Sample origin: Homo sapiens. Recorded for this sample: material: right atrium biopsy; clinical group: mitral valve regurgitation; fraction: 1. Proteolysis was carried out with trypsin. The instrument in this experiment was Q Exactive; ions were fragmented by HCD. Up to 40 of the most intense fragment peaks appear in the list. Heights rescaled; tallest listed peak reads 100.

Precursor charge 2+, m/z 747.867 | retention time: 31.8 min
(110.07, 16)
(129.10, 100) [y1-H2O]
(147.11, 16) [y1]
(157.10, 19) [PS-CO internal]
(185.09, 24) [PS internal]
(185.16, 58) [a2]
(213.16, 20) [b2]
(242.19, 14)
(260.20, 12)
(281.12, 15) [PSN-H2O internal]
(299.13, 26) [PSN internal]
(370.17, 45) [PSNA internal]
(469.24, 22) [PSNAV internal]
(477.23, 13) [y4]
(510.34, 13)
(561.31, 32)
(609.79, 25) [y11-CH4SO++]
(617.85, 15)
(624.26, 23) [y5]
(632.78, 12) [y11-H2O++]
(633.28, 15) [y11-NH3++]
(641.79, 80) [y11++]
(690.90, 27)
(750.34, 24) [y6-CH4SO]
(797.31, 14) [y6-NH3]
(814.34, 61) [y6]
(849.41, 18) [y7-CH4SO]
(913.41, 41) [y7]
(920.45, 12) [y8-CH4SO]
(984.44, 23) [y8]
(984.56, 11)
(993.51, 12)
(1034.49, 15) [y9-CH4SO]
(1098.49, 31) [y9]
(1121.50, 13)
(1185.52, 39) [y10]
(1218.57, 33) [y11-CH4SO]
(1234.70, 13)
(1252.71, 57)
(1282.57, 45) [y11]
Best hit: VLPSNAVW[Trp->Kynurenin]M[Oxidation]ENSK
Confidence: 90%
Also possible: none close
PTMs: oxidation to kynurenine on W8 and oxidation on M9 | Share of listed intensity explained: 79% | Bond coverage: 9 of 12 | Species: Homo sapiens | Observed mass: 1493.719 Da